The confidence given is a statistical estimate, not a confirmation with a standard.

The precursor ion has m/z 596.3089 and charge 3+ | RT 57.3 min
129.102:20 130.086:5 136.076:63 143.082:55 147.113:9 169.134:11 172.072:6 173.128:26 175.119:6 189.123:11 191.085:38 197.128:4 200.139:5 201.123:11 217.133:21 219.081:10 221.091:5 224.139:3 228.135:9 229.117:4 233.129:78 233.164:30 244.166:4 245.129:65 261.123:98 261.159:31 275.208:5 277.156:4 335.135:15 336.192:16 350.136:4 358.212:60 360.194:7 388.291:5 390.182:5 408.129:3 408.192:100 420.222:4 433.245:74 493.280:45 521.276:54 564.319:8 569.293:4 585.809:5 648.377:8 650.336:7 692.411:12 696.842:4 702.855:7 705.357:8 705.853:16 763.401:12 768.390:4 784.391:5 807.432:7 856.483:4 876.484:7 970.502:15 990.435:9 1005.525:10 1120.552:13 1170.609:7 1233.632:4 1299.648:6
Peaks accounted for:
ion	m/z
y1	175.12
y4	564.32
y5	692.41
y6	807.43
y7	970.50
y9	1170.61
y9 2+	585.81
y10	1299.65
y10 2+	650.34
b2	261.12
b3	360.19
y11-H2O 2+	705.36
y11-NH3 2+	705.85
b2-CH4SO	197.13
a2	233.13
Imm-Y	136.08
Possible sequences:
1) M[+15.9949]LVQESIYDKFIER (99%)
Error: +4.3 ppm
Intensity explained: 29%
Cleavages seen: 9 of 13
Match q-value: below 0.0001
Precursor neutral mass: 1785.905 Da

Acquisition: Sample from Maribacter sp. MAR_2009_72. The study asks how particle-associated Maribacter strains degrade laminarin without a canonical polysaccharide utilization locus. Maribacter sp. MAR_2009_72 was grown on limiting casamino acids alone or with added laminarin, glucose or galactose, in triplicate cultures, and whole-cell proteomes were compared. The sample: strain: MAR_2009_72 (DSM 29384); material: cells; medium: HaHa_100V with 0.3 g/L casamino acids; treatment: galactose; dose: 2 g/L; time: harvest at OD600 0.25. The protease here was trypsin. MS/MS on Q Exactive HF, fragmentation by HCD.